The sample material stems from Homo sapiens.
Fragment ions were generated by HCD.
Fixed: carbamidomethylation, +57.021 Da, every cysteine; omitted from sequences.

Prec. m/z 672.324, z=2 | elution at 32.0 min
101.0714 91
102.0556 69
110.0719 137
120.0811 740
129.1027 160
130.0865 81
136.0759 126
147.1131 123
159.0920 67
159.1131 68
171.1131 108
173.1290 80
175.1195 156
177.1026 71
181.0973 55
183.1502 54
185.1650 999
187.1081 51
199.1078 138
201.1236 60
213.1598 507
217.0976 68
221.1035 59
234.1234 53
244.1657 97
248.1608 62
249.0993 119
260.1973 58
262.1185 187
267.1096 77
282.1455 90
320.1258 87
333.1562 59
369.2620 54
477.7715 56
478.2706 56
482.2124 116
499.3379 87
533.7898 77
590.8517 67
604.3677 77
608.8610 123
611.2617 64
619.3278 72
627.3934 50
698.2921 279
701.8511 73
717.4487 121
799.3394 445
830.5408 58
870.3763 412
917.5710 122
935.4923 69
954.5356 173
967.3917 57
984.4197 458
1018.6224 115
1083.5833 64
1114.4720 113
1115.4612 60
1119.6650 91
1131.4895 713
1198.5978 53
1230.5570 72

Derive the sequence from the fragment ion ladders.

The neutral mass is 1342.633 Da for the 2+ precursor at m/z 672.324.

y-ion ladder, read starting at the C-terminus, from H2O plus a proton (19.018):
y1 175.1195: +156.1017 = R
y? 611.2617: +436.1422 = an open gap
y? 698.2921: +87.0304 = S
y? 799.3394: +101.0473 = T
y? 870.3763: +71.0369 = A
y? 984.4197: +114.0434 = N
y? 1131.4895: +147.0698 = F
y? 1230.5570: +99.0675 = V
Between the last y ion and the whole peptide (MH+): 113.08 = L/I

Reading, N- to C-terminus: LVFNATS[436.1422]R (unresolved stretches are given as masses). I and L are not distinguished.

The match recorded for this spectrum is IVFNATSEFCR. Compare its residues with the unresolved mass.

436.1422: EFC(cam), 436.142 by calculation
The peptide's calculated mass is 1342.634 Da.

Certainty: 99%
Peak identities:
185.1650 a2
120.0811 imm(F)
1131.4895 y9
213.1598 b2
984.4197 y8
799.3394 y6
870.3763 y7
698.2921 y5
262.1185 int FN
175.1195 y1
1114.4720 y9-17
1230.5570 y10
102.0556 imm(E)
611.2617 y4
333.1562 int FNA
967.3917 y8-17
234.1234 int FN-28
Looks chimeric with: VLRPPGGGSNFSLGFDEPTEQPVRK, 4+, precursor 671.85. Ions: y1 147.1131, b3 369.2620, y4 499.3379, y5 627.3934, y8 954.5356, y9 1083.5833, y10 1198.5978